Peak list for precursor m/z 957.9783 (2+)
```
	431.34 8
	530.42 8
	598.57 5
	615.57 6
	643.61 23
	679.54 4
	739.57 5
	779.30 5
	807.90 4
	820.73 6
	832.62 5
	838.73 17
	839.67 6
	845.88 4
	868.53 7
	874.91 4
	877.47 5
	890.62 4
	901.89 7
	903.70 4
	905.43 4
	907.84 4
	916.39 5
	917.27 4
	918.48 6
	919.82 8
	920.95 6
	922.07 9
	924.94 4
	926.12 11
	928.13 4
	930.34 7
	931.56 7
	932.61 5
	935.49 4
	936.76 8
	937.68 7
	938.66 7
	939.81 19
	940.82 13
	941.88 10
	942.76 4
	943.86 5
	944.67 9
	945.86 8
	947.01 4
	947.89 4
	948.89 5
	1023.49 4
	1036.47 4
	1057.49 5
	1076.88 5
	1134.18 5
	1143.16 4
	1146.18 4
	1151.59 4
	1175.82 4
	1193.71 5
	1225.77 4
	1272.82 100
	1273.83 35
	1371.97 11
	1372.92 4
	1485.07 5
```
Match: LPGYLVPVEDDQQNAEK [0.99]
Theoretical neutral mass: 1913.9371 Da
Precursor mass error: +2.6 ppm
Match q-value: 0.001
Precursor neutral mass: 1913.942 Da
Residues the ladder does not order: L1-Y4, V8-D10, D11-K17
Peak labels:
```
	431.34 8 "b4+"
	530.42 8 "?"
	598.57 5 "?"
	615.57 6 "a6+"
	643.61 23 "b6+"
	679.54 4 "?"
	739.57 5 "?"
	779.30 5 "?"
	807.90 4 "?"
	820.73 6 "?"
	832.62 5 "y7+"
	838.73 17 "?"
	839.67 6 "?"
	845.88 4 "?"
	868.53 7 "?"
	874.91 4 "?"
	877.47 5 "?"
	890.62 4 "?"
	901.89 7 "?"
	903.70 4 "?"
	905.43 4 "?"
	907.84 4 "?"
	916.39 5 "?"
	917.27 4 "?"
	918.48 6 "?"
	919.82 8 "?"
	920.95 6 "?"
	922.07 9 "?"
	924.94 4 "?"
	926.12 11 "?"
	928.13 4 "?"
	930.34 7 "?"
	931.56 7 "?"
	932.61 5 "?"
	935.49 4 "?"
	936.76 8 "?"
	937.68 7 "?"
	938.66 7 "?"
	939.81 19 "?"
	940.82 13 "?"
	941.88 10 "?"
	942.76 4 "?"
	943.86 5 "?"
	944.67 9 "?"
	945.86 8 "?"
	947.01 4 "?"
	947.89 4 "?"
	948.89 5 "?"
	1023.49 4 "?"
	1036.47 4 "?"
	1057.49 5 "?"
	1076.88 5 "?"
	1134.18 5 "?"
	1143.16 4 "?"
	1146.18 4 "?"
	1151.59 4 "?"
	1175.82 4 "y10+"
	1193.71 5 "?"
	1225.77 4 "?"
	1272.82 100 "y11+"
	1273.83 35 "y11+ M+1"
	1371.97 11 "y12+"
	1372.92 4 "y12+ M+1"
	1485.07 5 "?"
```

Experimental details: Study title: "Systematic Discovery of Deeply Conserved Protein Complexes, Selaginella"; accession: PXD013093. Origin (species): Selaginella moellendorffii. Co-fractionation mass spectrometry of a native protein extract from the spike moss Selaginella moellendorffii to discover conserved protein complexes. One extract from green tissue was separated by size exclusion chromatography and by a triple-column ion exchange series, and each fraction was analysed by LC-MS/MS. Experimental condition: run type: fraction series; material: green tissue; extract: native protein extract, size exclusion chromatography; fraction: SEC fraction 20. Protein cleavage by trypsin. The mass spectrometer used for acquisition was Orbitrap Fusion Lumos. Fragment tolerance: 0.5 m/z.